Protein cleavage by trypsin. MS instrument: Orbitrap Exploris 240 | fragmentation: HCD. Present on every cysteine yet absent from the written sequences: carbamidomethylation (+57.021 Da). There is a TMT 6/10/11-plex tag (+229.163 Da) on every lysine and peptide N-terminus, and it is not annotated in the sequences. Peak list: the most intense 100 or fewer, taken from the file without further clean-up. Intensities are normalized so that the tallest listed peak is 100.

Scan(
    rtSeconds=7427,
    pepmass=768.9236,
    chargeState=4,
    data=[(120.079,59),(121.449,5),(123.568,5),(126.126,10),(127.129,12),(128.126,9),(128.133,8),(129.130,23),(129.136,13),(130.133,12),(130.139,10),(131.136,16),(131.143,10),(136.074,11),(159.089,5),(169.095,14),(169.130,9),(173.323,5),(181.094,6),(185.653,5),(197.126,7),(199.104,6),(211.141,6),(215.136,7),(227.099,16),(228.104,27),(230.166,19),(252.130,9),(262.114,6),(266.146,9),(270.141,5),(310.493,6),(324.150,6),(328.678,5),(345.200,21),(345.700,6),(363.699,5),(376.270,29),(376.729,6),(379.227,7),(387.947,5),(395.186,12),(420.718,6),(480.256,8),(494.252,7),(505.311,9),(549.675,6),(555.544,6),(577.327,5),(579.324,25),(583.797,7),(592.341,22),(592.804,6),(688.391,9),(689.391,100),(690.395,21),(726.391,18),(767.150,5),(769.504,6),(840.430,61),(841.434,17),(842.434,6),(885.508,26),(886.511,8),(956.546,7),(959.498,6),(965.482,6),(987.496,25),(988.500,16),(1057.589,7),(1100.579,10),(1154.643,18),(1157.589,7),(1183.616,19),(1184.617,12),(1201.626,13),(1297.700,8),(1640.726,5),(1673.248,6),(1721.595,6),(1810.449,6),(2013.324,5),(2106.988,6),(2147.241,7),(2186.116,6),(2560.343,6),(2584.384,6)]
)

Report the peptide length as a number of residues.
The peptide is 24 residues long.

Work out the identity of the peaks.
* 376.270 = y1 +K
* 505.311 = y2 +E
* 592.341 = y3 +S
* 689.391 = y4 +P
* 345.200 = y4(2+)
* 885.508 = y6 +PV
* 956.546 = y7 +A
* 1057.589 = y8 +T
* 1154.643 = y9 +P
* 480.256 = b2 +YS
* 579.324 = b3 +V
* 726.391 = b4 +F
* 840.430 = b5 +N
* 987.496 = b6 +F
* 1100.579 = b7 +L
* 1201.626 = b8 +T
* 1183.616 = b8-18
* 959.498 = a6
* 169.095 = int. PA
* 169.130 = int. PV-28
* 181.094 = int. PT-18
* 197.126 = int. PV
* 199.104 = int. PT
* 211.141 = int. LP
* 215.136 = int. LT
* 227.099 = int. PE
* 252.130 = int. PTA-18
* 262.114 = int. FN
* 266.146 = int. PAP
* 270.141 = int. PTA
* 324.150 = int. PEP
* 379.227 = int. PAPL
* 395.186 = int. PEPA
* 577.327 = int. PAPLPT
* 120.079 = imm(F)
* 136.074 = imm(Y)
* 230.166 = tag ion
* 126.126 = reporter ion
* 127.129 = reporter ion
* 128.126 = reporter ion
* 128.133 = reporter ion
* 129.130 = reporter ion
* 129.136 = reporter ion
* 130.133 = reporter ion
* 130.139 = reporter ion
* 131.136 = reporter ion
* 131.143 = reporter ion
* 345.700 = y4(2+) iso1
* 690.395 = y4 iso1
* 841.434 = b5 iso1
* 842.434 = b5 iso2
* 886.511 = y6 iso1
* 988.500 = b6 iso1
* 1184.617 = b8-18 iso1

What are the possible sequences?
YSVFNFLTLPEPAPLPTAPVPSEK
Probability: 0.99
Alternative assignments: nothing close

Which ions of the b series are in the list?
b2, b3, b4, b5, b6, b7 and b8.

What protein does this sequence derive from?
G patch domain-containing protein 1 (Gpatch1, Q9DBM1), residues 645 to 668.

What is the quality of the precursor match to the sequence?
The calculated m/z equals 768.9320; accordingly, the error equals -10.9 ppm.